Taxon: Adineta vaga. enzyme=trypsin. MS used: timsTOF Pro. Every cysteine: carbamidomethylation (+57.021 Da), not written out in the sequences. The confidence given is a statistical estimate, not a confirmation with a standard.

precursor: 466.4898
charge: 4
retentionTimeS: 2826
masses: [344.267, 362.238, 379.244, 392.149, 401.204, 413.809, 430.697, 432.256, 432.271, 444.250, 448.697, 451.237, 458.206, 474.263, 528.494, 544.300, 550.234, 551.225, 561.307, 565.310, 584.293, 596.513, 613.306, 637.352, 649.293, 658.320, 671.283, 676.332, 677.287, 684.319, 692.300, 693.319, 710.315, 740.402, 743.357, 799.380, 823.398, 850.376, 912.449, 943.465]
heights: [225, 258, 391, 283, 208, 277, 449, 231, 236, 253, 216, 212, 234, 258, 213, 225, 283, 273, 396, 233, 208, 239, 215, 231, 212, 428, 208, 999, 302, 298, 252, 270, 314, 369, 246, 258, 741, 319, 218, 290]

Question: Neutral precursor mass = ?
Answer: Take the m/z, subtract 1.00728, multiply what remains by 4, and you get 1861.930 Da.

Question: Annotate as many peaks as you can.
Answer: 432.256 is y3, 561.307 is y4, 676.332 is y5, 823.398 is y6, 693.319 is y11^2, 379.244 is b3, 740.402 is b6, 912.449 is b8, 658.320 is y5-18, 684.319 is y11-18^2

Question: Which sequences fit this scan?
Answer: LKHVFDDGKFDEWVK - near certain, 99%

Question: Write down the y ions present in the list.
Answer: y3, y4, y5, y6 and y11.